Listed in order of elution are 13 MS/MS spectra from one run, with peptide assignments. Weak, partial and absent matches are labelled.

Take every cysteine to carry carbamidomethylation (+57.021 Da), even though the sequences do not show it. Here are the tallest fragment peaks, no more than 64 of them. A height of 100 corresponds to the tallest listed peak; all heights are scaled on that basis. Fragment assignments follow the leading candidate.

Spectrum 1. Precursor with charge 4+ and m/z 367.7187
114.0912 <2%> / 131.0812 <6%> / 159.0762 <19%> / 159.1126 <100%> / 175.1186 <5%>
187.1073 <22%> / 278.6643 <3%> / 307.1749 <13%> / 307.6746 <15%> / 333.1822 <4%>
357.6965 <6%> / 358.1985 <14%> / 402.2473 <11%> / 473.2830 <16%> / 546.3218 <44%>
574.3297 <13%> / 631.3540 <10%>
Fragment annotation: nothing assigned
Proposed peptide: unknown

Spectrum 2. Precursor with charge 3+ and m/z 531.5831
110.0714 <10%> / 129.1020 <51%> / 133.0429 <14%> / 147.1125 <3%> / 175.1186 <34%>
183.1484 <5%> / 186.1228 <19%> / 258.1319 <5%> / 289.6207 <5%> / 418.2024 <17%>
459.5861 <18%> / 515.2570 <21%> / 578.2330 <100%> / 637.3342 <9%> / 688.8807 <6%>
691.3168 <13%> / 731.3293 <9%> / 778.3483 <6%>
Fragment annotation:
175.1186 y1 +R
418.2024 y3 +QD
578.2330 y4 +C
289.6207 y4²⁺
691.3168 y5 +I
778.3483 y6 +S
186.1228 b2 +GK
133.0429 imm. C(cam)
Proposed peptide: GKSPICGNSICQDR via the M+1 peak
Estimated probability: 0.90
Not ruled out: none

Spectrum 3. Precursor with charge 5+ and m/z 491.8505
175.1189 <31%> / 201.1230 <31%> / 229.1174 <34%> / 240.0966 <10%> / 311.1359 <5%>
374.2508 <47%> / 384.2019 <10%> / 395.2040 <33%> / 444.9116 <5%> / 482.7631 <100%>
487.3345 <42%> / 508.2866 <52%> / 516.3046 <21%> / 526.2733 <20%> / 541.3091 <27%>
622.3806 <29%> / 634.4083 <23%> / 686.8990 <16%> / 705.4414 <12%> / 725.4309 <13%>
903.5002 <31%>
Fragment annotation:
175.1189 y1 +R
374.2508 y3 +AK
487.3345 y4 +I
634.4083 y5 +F
705.4414 y6 +A
384.2019 b3 +VFH
526.2733 b5 +AA
Proposed peptide: VFHAAFSTEDQKEGMAAFIAKR via the M+1 peak
Estimated probability: 0.65
Not ruled out: VFHAAFATEDQKEGM(ox)AAFIAKR via the M+1 peak - 0.25

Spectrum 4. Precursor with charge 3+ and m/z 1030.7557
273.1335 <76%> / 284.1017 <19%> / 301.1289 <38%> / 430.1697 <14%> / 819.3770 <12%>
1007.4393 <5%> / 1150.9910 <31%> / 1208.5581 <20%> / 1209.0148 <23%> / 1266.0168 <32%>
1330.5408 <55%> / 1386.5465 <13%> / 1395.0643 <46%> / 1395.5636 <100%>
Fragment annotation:
819.3770 y7
1007.4393 y17²⁺
1150.9910 y20²⁺ +GTE
1266.0168 y22²⁺ +DD
1330.5408 y23²⁺ +E
1395.0643 y24²⁺ +E
301.1289 b2 +NW
430.1697 b3 +E
1386.5465 y24-NH3²⁺
284.1017 b2-NH3
273.1335 a2
1395.5636 y24²⁺ iso1
Proposed peptide: NWEEDDGTEYCTAREDLADAQAVCDR via the M+1 peak
Estimated probability: 0.60
Not ruled out: none

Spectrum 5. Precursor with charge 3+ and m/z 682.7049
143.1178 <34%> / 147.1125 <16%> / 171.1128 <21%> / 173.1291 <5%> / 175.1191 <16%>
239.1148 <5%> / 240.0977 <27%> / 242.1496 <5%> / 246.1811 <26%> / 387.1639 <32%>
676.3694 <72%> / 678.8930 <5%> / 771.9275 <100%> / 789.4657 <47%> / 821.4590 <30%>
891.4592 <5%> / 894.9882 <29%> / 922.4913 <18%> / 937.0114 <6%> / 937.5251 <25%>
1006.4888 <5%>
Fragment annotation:
147.1125 y1 +K
246.1811 y2 +V
678.8930 y13²⁺
771.9275 y15²⁺ +GE
821.4590 y16²⁺ +V
894.9882 y17²⁺ +F
239.1148 b2-H2O
240.0977 b2-NH3
387.1639 b3-NH3
891.4592 b17-H2O²⁺
676.3694 precursor-H2O³⁺
143.1178 int. GL-CO
171.1128 int. GL
242.1496 int. GLA
Proposed peptide: QQFVGELTGVRVDGLAEVK via the M+1 peak
Estimated probability: 0.90
Not ruled out: none

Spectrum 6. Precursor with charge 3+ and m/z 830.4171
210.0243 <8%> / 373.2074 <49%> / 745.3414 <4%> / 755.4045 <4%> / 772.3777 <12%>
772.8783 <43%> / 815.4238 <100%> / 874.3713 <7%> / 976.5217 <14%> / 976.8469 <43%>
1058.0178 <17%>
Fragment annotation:
373.2074 y3 +PEK
745.3414 y7
874.3713 y8 +E
755.4045 b7
1058.0178 b19²⁺
Proposed peptide: VIRADAEKQFLDNLEGEADPEK via the M+2 peak
Estimated probability: 0.60
Not ruled out: none

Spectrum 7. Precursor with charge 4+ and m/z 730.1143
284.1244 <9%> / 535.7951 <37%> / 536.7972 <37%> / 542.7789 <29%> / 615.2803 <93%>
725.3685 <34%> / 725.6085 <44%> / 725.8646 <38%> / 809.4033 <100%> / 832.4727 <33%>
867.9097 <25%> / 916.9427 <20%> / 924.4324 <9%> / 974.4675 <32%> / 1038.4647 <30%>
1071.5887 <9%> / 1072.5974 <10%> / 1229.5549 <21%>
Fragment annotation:
809.4033 y14²⁺
916.9427 y16²⁺ +NT
974.4675 y17²⁺ +D
832.4727 b8
542.7789 b10²⁺ +HD
725.3685 precursor-H2O⁴⁺
725.6085 precursor-NH3⁴⁺
725.8646 precursor-NH3⁴⁺ iso1
Proposed peptide: SRGGLLTFHDNTPEDLLGAPMREYAR via the M+1 peak
Estimated probability: 0.60
Not ruled out: none

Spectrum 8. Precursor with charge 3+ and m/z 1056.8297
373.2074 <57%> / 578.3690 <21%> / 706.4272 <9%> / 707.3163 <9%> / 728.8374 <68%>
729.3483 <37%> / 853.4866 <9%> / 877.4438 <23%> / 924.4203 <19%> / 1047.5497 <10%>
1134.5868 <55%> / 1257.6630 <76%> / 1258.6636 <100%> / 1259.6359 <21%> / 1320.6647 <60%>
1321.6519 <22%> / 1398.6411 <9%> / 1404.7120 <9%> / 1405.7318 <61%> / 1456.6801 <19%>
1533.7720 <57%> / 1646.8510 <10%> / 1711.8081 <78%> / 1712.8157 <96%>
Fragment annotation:
373.2074 y3 +PEK
877.4438 y8
1134.5868 y11 +GSI
1320.6647 y12 +W
1711.8081 y15 +PYM
1456.6801 b14
728.8374 b14²⁺
924.4203 b17²⁺ +PYM
1712.8157 y15 iso1
Proposed peptide: AVGDASDKDNKHAFPYMWGSIGIGYNPEK via the M+1 peak
Estimated probability: 0.60
Not ruled out: none

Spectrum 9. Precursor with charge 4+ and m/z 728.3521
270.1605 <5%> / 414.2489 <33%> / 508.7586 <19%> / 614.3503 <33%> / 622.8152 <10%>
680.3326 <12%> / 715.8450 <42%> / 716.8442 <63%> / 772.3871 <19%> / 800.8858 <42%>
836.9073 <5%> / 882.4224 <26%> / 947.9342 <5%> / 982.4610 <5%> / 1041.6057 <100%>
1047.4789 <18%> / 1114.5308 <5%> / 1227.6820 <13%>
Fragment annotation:
622.8152 y10²⁺
680.3326 y11²⁺ +D
882.4224 y15²⁺
982.4610 y17²⁺ +SL
1047.4789 b19²⁺
Proposed peptide: MSREALQESLSAVM(ox)DNEADELELRR via the M+2 peak
Estimated probability: 0.55
Not ruled out: none

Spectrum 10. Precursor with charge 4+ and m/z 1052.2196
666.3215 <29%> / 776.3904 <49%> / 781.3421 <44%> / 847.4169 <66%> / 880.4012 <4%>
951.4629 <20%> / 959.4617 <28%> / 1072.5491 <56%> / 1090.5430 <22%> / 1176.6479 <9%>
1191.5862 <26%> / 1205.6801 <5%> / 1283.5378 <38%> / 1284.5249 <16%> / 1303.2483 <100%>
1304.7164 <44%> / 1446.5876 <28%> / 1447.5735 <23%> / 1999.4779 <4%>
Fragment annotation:
666.3215 y6
781.3421 y7 +D
880.4012 y8 +V
951.4629 y9 +A
1283.5378 y12 +GCD
1446.5876 y13 +Y
959.4617 b10
1072.5491 b11 +I
Proposed peptide: SKGGEQGAMLIGWSGDNGDPDNWLGTLYGCDAVDGNNFSK via the M+3 peak
Estimated probability: 0.50
Not ruled out: SKGGEQGAMLIGWSGDN(deam)GDPDNWLGTLYGCDAVDGNNFSK via the M+2 peak - 0.10

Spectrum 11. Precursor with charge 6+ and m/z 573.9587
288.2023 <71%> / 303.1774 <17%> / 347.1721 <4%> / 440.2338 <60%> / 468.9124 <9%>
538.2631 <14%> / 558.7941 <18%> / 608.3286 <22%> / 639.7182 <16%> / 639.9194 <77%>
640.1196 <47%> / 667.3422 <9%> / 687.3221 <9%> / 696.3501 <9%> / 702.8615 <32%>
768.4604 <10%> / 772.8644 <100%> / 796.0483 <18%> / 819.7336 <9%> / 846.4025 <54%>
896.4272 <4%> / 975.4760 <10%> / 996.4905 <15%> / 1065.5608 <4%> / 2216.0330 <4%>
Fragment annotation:
303.1774 y2 +QR
440.2338 y3 +H
996.4905 y8
667.3422 y11²⁺ +SHL
702.8615 y12²⁺ +A
468.9124 y12³⁺
Proposed peptide: EIPVDDRERAEFITDFVASHLDAAWLHQR via the M+2 peak
Estimated probability: 0.60
Not ruled out: none

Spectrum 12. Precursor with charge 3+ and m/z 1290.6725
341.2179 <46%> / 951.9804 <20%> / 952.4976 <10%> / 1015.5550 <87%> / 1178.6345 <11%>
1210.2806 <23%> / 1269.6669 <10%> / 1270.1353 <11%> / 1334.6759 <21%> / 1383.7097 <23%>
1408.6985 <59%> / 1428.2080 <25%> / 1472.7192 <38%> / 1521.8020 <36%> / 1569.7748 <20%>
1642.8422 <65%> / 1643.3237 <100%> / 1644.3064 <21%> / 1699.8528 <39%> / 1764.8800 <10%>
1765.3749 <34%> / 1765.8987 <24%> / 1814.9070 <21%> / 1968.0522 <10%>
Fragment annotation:
1015.5550 y9
1178.6345 y10 +Y
1408.6985 y12 +TE
1521.8020 y13 +I
951.9804 y16²⁺ +PHF
1270.1353 y21²⁺
1334.6759 y22²⁺ +E
1569.7748 y26²⁺
1643.3237 y27²⁺ +F
1699.8528 y28²⁺ +I
1765.3749 y29²⁺ +M
1814.9070 y30²⁺ +V
1210.2806 y30³⁺
341.2179 b3 +LQV
1968.0522 b16
1428.2080 b23²⁺
Proposed peptide: LQVMIFEELVEHKLEQ(deam)PHFITEYPFEVSPLAR
Estimated probability: 0.75
Not ruled out: none

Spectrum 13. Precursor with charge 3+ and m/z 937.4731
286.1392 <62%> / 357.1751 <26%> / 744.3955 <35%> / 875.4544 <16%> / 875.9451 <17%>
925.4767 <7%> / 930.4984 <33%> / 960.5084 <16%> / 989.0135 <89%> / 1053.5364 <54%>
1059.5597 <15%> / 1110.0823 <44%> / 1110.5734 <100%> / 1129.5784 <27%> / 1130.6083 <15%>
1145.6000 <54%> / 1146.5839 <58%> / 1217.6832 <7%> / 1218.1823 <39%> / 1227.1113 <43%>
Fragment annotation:
875.4544 y15²⁺
960.5084 y17²⁺ +AV
989.0135 y18²⁺ +G
1053.5364 y19²⁺ +E
1110.0823 y20²⁺ +L
1145.6000 y21²⁺ +A
1227.1113 y22²⁺ +Y
286.1392 b3 +GEV
357.1751 b4 +A
Proposed peptide: GEVAYALEGAVFNGGSTVQWLRDELK via the M+1 peak
Estimated probability: 0.85
Not ruled out: none

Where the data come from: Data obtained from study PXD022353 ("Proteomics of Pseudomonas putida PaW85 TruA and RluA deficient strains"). In terms of species, the sample is from Pseudomonas putida KT2440. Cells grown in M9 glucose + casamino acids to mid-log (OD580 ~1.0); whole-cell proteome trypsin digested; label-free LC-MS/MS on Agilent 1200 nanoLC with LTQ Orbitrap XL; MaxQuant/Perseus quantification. Sample conditions: strain: PaW85 (KT2440 isogenic); material: whole cells; genotype: truA deletion; medium: M9 glucose + casamino acids; time: mid-log phase. enzyme=trypsin. Acquisition instrument: LTQ Orbitrap XL.